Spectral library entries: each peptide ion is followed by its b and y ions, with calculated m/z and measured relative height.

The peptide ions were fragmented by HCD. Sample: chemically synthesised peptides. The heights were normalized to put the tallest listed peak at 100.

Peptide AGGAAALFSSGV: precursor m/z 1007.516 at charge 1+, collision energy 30
175.108 3 y2
186.087 4 b3
257.124 17 b4
262.140 8 y3
328.162 55 b5
349.172 11 y4
399.199 100 b6
496.240 12 y5
512.283 54 b7
609.324 9 y6
659.351 18 b8
680.361 3 y7
746.383 4 b9
751.398 2 y8
833.415 1 b10
890.437 1 b11

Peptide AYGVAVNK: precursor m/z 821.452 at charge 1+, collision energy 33
147.113 13 y1
235.108 30 b2
261.156 100 y2
292.129 83 b3
360.224 60 y3
391.198 65 b4
431.261 75 y4
462.235 73 b5
530.330 10 y5
561.303 19 b6
587.351 29 y6
675.346 3 b7
750.414 7 y7

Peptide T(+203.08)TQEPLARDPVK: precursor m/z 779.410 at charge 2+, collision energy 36
147.113 21 y1
246.181 4 y2
343.234 38 y3
448.272 9 y8++
576.822 5 y10++
614.362 6 y5
627.346 6 y11++
685.399 5 y6
798.483 4 y7
895.536 100 y8
1024.579 21 y9
1152.637 10 y10
1215.585 5 b9

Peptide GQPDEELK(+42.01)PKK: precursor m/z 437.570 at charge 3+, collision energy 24
147.113 4 y1
186.087 14 b2
372.261 5 y3
457.271 2 y7++
514.785 3 y8++
542.366 2 y4
563.311 100 y9++
655.450 2 y5
784.493 1 y6
913.535 3 y7
1028.562 3 y8

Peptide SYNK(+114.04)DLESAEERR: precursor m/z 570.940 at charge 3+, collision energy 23
166.114 8 y2++
230.635 2 y3++
251.103 15 b2
374.191 5 y6++
438.712 2 y7++
495.254 11 y8++
552.768 19 y9++
607.283 4 b4
673.837 23 y10++
730.858 100 y11++
768.850 1 b12++
812.390 2 y12++
964.437 1 b7
1380.591 1 b11

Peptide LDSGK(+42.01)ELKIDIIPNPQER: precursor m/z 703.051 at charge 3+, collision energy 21
229.118 3 b2
370.688 49 y6++
427.230 7 y7++
513.795 2 b9++
529.273 6 y4
543.277 2 b5
571.309 17 b10++
627.851 38 b11++
643.316 3 y5
661.875 3 y11++
672.320 2 b6
684.393 23 b12++
732.919 1 b13++
740.369 100 y6
782.938 3 y13++
785.404 6 b7
853.453 6 y7
896.502 3 y15++
913.499 3 b8
940.018 10 y16++
966.537 3 y8
997.531 4 y17++
1026.583 3 b9
1081.564 2 y9
1141.610 7 b10
1254.694 20 b11
1367.778 18 b12

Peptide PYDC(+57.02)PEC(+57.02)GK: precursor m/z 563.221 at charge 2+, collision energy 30
147.113 5 y1
204.134 10 y2
261.123 21 b2
364.165 23 y3
375.649 2 y6++
376.150 26 b3
493.208 4 y4
514.694 4 y8++
536.181 14 b4
590.260 63 y5
750.291 43 y6
762.276 6 b6
865.318 100 y7
1028.381 79 y8

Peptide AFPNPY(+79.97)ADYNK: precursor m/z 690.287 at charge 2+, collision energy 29
147.113 2 y1
219.113 4 b2
261.156 2 y2
424.219 5 y3
475.686 17 y7++
532.708 4 y8++
539.246 1 y4
581.234 100 y9++
610.283 2 y5
654.768 3 y10++
853.313 1 y6
950.366 47 y7
1064.408 6 y8
1161.461 14 y9